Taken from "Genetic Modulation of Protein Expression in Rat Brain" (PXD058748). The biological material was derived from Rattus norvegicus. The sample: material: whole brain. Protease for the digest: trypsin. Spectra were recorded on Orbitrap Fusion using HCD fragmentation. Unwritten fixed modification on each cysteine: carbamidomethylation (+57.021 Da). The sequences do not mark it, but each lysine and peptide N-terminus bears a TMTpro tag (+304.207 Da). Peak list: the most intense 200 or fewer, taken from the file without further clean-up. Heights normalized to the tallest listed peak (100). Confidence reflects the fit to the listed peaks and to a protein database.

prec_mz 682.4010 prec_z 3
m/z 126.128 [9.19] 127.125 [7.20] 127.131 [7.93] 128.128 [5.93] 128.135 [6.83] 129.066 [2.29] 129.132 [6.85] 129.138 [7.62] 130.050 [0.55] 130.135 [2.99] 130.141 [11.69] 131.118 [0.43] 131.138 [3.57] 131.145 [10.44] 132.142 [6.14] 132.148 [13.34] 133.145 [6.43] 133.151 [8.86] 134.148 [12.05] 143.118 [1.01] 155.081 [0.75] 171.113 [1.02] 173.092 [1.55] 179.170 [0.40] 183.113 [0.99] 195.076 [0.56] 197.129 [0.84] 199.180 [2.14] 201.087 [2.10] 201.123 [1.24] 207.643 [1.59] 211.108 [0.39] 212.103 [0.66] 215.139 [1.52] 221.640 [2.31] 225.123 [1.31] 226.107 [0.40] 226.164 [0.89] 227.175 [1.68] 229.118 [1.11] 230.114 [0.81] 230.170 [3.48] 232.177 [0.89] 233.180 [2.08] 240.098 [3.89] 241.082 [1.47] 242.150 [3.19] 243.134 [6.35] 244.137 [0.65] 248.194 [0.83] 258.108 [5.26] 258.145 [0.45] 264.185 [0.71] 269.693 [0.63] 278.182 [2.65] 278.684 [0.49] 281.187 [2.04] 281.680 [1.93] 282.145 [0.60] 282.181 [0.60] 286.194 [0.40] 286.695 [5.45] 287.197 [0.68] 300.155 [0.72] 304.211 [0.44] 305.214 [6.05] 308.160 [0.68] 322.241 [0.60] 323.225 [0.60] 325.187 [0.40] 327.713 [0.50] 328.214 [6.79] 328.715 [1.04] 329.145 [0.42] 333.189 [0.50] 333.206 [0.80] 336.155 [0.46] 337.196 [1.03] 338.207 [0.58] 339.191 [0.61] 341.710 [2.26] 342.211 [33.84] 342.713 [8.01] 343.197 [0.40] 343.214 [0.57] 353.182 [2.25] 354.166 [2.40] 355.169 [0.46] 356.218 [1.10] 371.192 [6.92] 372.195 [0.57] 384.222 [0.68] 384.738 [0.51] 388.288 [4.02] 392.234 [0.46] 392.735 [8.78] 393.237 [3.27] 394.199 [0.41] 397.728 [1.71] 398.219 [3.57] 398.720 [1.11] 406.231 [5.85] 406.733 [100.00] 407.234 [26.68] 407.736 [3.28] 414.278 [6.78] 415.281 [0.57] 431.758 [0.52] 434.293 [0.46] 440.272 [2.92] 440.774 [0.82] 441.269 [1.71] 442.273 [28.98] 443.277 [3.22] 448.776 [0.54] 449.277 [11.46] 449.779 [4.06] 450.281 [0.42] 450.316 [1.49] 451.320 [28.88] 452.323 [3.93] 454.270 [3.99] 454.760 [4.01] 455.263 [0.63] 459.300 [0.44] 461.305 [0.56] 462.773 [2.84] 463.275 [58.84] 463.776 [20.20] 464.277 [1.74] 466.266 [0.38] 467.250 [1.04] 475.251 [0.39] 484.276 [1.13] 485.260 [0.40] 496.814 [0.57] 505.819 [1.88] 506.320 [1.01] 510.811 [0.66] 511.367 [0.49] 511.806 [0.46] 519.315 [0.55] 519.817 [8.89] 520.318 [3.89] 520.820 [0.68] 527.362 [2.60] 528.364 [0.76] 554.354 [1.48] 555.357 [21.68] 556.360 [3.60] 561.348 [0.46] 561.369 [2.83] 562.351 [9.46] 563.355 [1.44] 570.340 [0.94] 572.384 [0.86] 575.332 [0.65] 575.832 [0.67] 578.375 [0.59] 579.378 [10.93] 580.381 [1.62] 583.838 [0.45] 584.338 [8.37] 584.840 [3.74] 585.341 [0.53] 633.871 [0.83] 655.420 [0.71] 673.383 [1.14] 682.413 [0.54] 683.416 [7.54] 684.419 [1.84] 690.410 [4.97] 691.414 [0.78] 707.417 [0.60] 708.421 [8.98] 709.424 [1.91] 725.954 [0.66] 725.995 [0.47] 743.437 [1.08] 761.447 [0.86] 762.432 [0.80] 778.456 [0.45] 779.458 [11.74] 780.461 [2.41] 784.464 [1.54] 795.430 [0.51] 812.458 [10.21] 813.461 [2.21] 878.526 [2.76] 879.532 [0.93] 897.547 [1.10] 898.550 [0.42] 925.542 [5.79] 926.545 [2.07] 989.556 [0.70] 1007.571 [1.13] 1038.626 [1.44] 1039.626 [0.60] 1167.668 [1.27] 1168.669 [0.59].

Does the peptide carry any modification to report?
No modifications to list.

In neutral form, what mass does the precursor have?
2044.181 Da = 3 × (m/z − 1.00728).

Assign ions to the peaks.
126.13: tag reporter | 127.13: tag reporter | 127.13: tag reporter | 128.13: tag reporter | 128.14: tag reporter | 129.13: tag reporter | 129.14: tag reporter | 130.14: tag reporter | 130.14: tag reporter | 131.14: tag reporter | 131.15: tag reporter | 132.14: tag reporter | 132.15: tag reporter | 133.15: tag reporter | 133.15: tag reporter | 134.15: tag reporter | 143.12: VA-CO internal | 171.11: VA internal | 173.09: AE-CO internal | 199.18: LL-CO internal | 201.09: AE internal | 201.12: EV-CO internal | 211.11: EV-H2O internal | 215.14: EL-CO internal | 221.64: b1++ | 225.12: EL-H2O internal | 226.16: y1++ | 227.18: LL internal | 229.12: EV internal | 230.11: QE-CO internal | 240.10: QE-H2O internal | 242.15: LQ internal | 243.13: EL internal | 244.14: EL internal isotope | 258.11: QE internal | 278.18: b2++ | 278.68: b2++ isotope | 281.68: y2-NH3++ | 282.15: EVA-H2O internal | 282.18: y2-NH3++ isotope | 300.16: EVA internal | 305.21: cleaved tag | 329.15: AEQ internal | 333.21: b3-H2O++ | 338.21: ELL-H2O internal | 342.21: b3++ | 342.71: b3++ isotope | 343.21: b3++ 2nd isotope | 353.18: LQE-H2O internal | 356.22: ELL internal | 371.19: LQE internal | 372.20: LQE internal isotope | 397.73: b4-H2O++ | 398.22: b4-NH3++ | 398.72: b4-NH3++ isotope | 406.73: b4++ | 407.23: b4++ isotope | 407.74: b4++ 2nd isotope | 414.28: a1 | 415.28: a1 isotope | 434.29: y1-NH3 | 442.27: b1 | 443.28: b1 isotope | 451.32: y1 | 452.32: y1 isotope | 454.27: b5-H2O++ | 454.76: b5-NH3++ | 455.26: b5-NH3++ isotope | 463.28: b5++ | 463.78: b5++ isotope | 464.28: b5++ 2nd isotope | 484.28: LQEL internal | 485.26: ELLE internal | 510.81: b6-H2O++ | 519.82: b6++ | 520.32: b6++ isotope | 520.82: b6++ 2nd isotope | 527.36: a2 | 528.36: a2 isotope | 555.36: b2 | 556.36: b2 isotope | 561.37: y2-H2O | 562.35: y2-NH3 | 563.36: y2-NH3 isotope | 575.33: b7-H2O++ | 575.83: b7-H2O++ isotope | 579.38: y2 | 580.38: y2 isotope | 584.34: b7++ | 584.84: b7++ isotope | 585.34: b7++ 2nd isotope | 633.87: b8++ | 655.42: a3 | 673.38: y9-NH3++ | 690.41: y3-H2O | 691.41: y3-H2O isotope | 708.42: y3 | 709.42: y3 isotope | 761.45: y4-H2O | 762.43: y4-NH3 | 779.46: y4 | 780.46: y4 isotope | 784.46: a4 | 795.43: b4-NH3 | 812.46: b4 | 813.46: b4 isotope | 878.53: y5 | 879.53: y5 isotope | 897.55: a5 | 898.55: a5 isotope | 925.54: b5 | 926.55: b5 isotope | 989.56: y6-H2O | 1007.57: y6 | 1038.63: b6 | 1039.63: b6 isotope | 1167.67: b7 | 1168.67: b7 isotope

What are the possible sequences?
HLQELLEVAEQK
Certainty: 0.99

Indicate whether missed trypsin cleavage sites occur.
Zero missed sites.

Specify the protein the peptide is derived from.
Liprin-alpha-4 (Ppfia4, Q91Z80), residues 200 to 211.